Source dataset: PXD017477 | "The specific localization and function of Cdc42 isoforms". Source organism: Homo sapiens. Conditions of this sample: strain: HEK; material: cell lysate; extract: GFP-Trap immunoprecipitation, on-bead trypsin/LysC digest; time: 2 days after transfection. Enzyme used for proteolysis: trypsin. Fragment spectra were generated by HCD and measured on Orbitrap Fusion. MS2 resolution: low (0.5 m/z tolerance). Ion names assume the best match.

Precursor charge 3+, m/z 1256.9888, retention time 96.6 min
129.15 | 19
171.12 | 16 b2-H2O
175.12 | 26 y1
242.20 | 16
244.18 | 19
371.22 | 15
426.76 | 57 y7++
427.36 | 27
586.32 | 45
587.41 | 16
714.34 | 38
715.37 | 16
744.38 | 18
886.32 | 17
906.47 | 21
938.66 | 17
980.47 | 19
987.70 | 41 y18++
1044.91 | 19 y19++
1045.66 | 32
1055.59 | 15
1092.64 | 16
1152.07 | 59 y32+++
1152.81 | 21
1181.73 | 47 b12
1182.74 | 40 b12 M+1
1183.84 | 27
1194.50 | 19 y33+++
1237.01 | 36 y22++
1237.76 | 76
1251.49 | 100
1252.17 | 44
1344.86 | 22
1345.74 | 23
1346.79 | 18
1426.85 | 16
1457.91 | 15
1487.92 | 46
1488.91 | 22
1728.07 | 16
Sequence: STQPGVIASQVLDLRDDEFSVSSVLASDVIHATRR
Conf.: 60%
Measured neutral mass: 3767.945 Da